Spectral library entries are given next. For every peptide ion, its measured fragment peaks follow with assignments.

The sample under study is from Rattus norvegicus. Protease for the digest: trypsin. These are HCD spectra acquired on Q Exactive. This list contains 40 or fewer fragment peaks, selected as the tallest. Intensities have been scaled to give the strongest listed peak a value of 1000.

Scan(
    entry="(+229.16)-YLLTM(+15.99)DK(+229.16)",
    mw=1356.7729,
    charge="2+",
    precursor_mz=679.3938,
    mz=np.array([173.150,175.119,186.153,230.170,273.212,301.243,365.238,376.275,393.233,478.322,491.302,506.317,548.324,549.360,574.340,591.407,619.401,625.381,632.344,636.429,647.394,671.881,675.385,692.453,720.448,739.388,788.471,803.485,864.503,901.555,918.513,936.526,1064.617,1121.647,1136.656,1137.655,1138.664,1139.663,1202.674,1203.672]),
    intensity=np.array([47,19,26,427,34,18,149,268,235,62,54,243,120,63,84,23,152,24,25,20,1000,46,130,28,76,17,111,19,24,99,90,24,51,27,44,46,154,206,20,26]),
    assignment=["","","","whole tag","","","a1","y1","b1","a2","y2","b2","","","y3-CH4SO","a3","b3","","","","p-CH4SO(2+)","","y4-CH4SO","a4","b4","y4","y5-CH4SO","b5-CH4SO","","y6-CH4SO","b6-CH4SO","","","","","","","","",""]
)
Confidence: almost certain, 99%

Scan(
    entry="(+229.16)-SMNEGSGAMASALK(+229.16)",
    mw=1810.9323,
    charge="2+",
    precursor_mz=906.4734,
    mz=np.array([173.149,178.230,186.153,230.170,289.207,317.201,376.275,420.248,448.242,489.359,534.291,560.396,562.284,647.428,663.332,691.327,718.464,748.347,807.386,835.381,849.507,892.402,897.465,935.444,963.439,977.564,1064.591,1066.479,1094.476,1121.620,1165.515,1234.533,1252.547,1323.595,1436.659,1639.804,1654.807,1655.802,1656.816,1657.812]),
    intensity=np.array([104,431,131,1000,172,319,699,142,223,234,124,199,306,307,296,354,262,186,78,192,156,317,67,211,526,142,87,82,311,208,250,81,219,154,79,69,67,79,147,216]),
    assignment=["","","","whole tag","a1","b1","y1","a2","b2","y2","a3","y3","b3","y4","a4","b4","y5","b5","a6","b6","y6","b7","p-H2O(2+)","a8","b8","y8","y9","a9","b9","y10","b10","b11-H2O","b11","b12","b13","","","","",""]
)
Confidence: almost certain, 99%

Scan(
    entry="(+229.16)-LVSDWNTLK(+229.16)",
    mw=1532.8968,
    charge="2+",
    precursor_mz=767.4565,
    mz=np.array([110.072,159.092,173.149,186.153,230.170,315.259,343.254,376.275,399.973,414.328,442.322,489.360,529.354,572.397,590.407,644.381,704.450,745.447,758.454,758.945,802.466,830.460,890.530,916.505,944.504,1005.556,1017.555,1027.539,1045.552,1092.591,1158.632,1176.643,1191.656,1304.745,1360.772,1361.769,1376.781,1377.781,1378.787,1379.785]),
    intensity=np.array([35,42,106,65,1000,274,519,464,42,88,271,147,79,29,153,505,156,35,59,62,36,91,265,36,97,63,39,42,113,187,79,42,128,74,32,64,70,84,256,346]),
    assignment=["","imm W","","","whole tag","a1","b1","y1","","a2","b2","y2","b3","y3-H2O","y3","b4","y4","","p-H2O(2+)","p-NH3(2+)","a5","b5","y5","a6","b6","y6","a7","b7-H2O","b7","y7","b8","","y8","","","","","","",""]
)
Confidence: almost certain, 99%